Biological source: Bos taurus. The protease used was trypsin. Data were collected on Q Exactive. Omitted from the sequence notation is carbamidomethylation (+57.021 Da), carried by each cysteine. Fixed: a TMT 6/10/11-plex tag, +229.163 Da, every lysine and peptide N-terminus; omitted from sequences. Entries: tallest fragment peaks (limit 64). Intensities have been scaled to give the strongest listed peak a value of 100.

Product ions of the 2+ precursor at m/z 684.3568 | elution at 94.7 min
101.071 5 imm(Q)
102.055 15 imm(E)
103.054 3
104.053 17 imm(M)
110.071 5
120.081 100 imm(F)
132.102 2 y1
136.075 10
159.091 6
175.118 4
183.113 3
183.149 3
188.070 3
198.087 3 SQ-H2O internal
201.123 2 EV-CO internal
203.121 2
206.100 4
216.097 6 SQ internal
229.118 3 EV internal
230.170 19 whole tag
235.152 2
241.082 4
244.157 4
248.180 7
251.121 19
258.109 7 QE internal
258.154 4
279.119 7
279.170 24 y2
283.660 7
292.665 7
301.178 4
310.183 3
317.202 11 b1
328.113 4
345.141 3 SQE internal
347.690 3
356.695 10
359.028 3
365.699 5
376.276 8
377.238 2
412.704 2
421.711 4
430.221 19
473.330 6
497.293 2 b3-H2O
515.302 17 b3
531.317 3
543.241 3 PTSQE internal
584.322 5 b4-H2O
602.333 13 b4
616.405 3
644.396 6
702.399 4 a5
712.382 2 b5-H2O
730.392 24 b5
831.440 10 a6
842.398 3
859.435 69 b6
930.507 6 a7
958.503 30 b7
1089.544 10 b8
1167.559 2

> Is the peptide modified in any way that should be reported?
No modifications to list.

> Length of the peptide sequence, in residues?
10 amino acid residues.

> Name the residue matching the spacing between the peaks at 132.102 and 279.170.
The spacing comes out at 147.068. That corresponds to phenylalanine (F), residue mass 147.068.

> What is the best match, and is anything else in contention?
{"SPTSQEVMFL": 0.99}

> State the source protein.
Alpha-2-macroglobulin (A2M, Q7SIH1), residues 94 to 103.

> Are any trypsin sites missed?
Zero.